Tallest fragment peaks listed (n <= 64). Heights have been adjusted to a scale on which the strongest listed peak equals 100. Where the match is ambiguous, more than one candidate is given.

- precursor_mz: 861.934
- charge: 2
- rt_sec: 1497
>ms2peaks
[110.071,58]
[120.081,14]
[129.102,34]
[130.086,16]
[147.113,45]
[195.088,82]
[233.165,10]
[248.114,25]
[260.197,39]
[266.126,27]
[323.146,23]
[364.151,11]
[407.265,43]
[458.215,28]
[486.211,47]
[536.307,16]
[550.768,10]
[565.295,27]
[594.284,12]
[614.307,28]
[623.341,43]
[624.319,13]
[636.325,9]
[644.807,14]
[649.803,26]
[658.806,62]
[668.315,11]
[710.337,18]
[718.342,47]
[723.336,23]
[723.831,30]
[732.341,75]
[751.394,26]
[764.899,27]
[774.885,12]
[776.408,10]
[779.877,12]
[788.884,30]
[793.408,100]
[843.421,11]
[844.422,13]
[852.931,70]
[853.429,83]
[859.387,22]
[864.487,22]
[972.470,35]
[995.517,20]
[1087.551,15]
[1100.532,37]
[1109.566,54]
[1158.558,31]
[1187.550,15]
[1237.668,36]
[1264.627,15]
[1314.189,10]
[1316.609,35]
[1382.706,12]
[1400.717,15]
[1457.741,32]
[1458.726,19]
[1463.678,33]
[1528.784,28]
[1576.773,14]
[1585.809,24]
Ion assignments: 147.113 -> y1 +K, 260.197 -> y2 +I, 407.265 -> y3 +F, 536.307 -> y4 +E, 623.341 -> y5 +S, 751.394 -> y6 +Q, 864.487 -> y7 +L, 995.517 -> y8 +M, 1109.566 -> y9 +N, 1237.668 -> y10 +K, 1400.717 -> y11 +Y, 1457.741 -> y12 +G, 1528.784 -> y13 +A, 764.899 -> y13++, 1585.809 -> y14 +G, 793.408 -> y14++, 195.088 -> b2 +HG, 266.126 -> b3 +A, 323.146 -> b4 +G, 486.211 -> b5 +Y, 614.307 -> b6 +K, 859.387 -> b8 +NM, 972.470 -> b9 +L, 1100.532 -> b10 +Q, 550.768 -> b10++, 1187.550 -> b11 +S, 594.284 -> b11++, 1316.609 -> b12 +E, 658.806 -> b12++, 1463.678 -> b13 +F, 732.341 -> b13++, 1576.773 -> b14 +I, 788.884 -> b14++, 129.102 -> y1-H2O, 130.086 -> y1-NH3, 1382.706 -> y11-H2O, 248.114 -> b3-H2O, 710.337 -> b7-H2O, 649.803 -> b12-H2O++, 723.336 -> b13-H2O++, 723.831 -> b13-NH3++, 779.877 -> b14-H2O++, 458.215 -> a5, 852.931 -> precursor-H2O++, 853.429 -> precursor-NH3++, 364.151 -> internal-SEF, 110.071 -> imm(H), 120.081 -> imm(F)
Ranking:
1. HGAGYKNMLQSEFIK	99%
Molecular formula: C77H119N21O22S | Monoisotopic mass: 1721.8559 Da | Share of listed intensity explained: 86% | Cleavages seen: 14 of 14 | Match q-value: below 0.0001 | From protein: Transcriptional regulator, DeoR family (Amuc_0468, B2UNT6) | Residues: 176-190 | Species: Akkermansia muciniphila | Observed mass: 1721.853 Da

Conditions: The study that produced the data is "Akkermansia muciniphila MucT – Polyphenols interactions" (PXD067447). The origin of the sample is Akkermansia muciniphila ATCC BAA-835. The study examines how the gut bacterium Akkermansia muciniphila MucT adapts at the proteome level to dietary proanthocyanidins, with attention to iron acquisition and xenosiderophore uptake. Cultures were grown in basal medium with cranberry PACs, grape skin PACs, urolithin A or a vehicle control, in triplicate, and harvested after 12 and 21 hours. The sample: strain: MucT (ATCC BAA-835); material: cells; medium: basal medium; treatment: vehicle control; time: 12 h. Protein cleavage by trypsin. MS/MS on Orbitrap Exploris 480, fragmentation by HCD.